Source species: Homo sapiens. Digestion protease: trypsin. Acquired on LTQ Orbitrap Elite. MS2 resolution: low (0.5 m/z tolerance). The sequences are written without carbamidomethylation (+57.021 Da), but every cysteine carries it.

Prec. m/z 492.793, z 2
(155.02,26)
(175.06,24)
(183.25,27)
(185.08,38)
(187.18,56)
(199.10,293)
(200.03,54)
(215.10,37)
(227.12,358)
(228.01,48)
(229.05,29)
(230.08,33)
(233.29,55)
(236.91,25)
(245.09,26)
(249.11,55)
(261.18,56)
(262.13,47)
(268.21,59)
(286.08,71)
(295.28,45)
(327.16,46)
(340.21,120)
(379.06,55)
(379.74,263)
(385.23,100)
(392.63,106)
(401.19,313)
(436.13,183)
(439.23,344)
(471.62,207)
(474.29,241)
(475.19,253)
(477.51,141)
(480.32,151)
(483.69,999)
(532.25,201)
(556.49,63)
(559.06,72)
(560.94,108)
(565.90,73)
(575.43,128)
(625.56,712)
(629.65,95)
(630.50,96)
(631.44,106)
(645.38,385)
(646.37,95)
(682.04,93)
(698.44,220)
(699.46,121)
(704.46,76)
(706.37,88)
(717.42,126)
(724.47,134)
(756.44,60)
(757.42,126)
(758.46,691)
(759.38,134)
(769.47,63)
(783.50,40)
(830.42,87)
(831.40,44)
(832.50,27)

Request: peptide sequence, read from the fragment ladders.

Precursor (2+) at m/z 492.793: neutral mass 983.571 Da.

y ladder (C-terminus first), start = water + proton (19.018):
y? 185.08: +166.06 = a gap, left open
y? 385.23: +200.15 = a gap that could be A + E, or L/I + S, or T + V
y? 532.25: +147.02 = a mass that would fit F, or M(+15.99)
y? 645.38: +113.13 = L/I
y? 758.46: +113.08 = L/I
From the last y ion up to MH+: 226.12 = a gap that could be E + P, or L/I + L/I

Reading the b ions from the N-terminus, with a proton (1.007) as the start:
b2 227.12: +226.11 = a gap that could be E + P, or L/I + L/I
b3 340.21: +113.09 = L/I

Sequence with mass gaps: [226.11 Da]LL[147.02 Da][200.15 Da][166.06 Da]. Mass does not tell L from I, so L stands for either.

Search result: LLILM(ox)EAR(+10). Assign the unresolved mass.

LL weighs 226.168, for the gap of 226.11.
M(ox) weighs 147.035, for the gap of 147.02.
EA weighs 200.080, for the gap of 200.15.
R(+10) weighs 166.109, for the gap of 166.06.
Peptide mass: 983.571 Da (calculated).

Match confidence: very high, 99%
Peak labels:
185.08 → y1
385.23 → y3
532.25 → y4
645.38 → y5
758.46 → y6
379.74 → y6 2+
227.12 → b2
340.21 → b3
199.10 → a2
483.69 → parent-H2O 2+
646.37 → y5 13C
759.38 → y6 13C